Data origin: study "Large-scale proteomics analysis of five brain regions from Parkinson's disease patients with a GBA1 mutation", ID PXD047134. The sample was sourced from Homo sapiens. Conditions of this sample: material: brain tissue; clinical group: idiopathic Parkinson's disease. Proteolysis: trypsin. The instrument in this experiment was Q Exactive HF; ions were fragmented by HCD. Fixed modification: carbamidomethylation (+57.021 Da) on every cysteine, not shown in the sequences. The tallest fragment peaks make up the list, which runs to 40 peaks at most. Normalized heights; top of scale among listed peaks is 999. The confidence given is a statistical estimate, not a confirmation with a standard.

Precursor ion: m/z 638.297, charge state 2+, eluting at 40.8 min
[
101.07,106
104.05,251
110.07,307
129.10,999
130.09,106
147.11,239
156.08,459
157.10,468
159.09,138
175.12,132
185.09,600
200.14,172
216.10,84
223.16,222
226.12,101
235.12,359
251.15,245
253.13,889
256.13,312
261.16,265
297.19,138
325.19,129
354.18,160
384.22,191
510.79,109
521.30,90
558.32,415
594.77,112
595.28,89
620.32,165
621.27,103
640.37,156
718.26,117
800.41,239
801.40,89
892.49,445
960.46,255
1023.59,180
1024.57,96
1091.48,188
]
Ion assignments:
147.11	y1
261.16	y2
558.32	y5
960.46	y8
185.09	b2
718.26	b6
129.10	y1-H2O
130.09	y1-NH3
157.10	a2
101.07	imm(Q)
104.05	imm(M)
Ranked matches:
1) SPMCNQPSINK - 0.99
Mods: only the fixed ones
Theoretical neutral mass: 1274.5747 Da
Bonds covered: 5 of 10
Protein: 3',5'-cyclic-AMP phosphodiesterase 4D (PDE4D, Q08499)
Residues: 255-265
Organism: Homo sapiens
Order not shown by the fragments: S1-P2, C4-Q6, P7-I9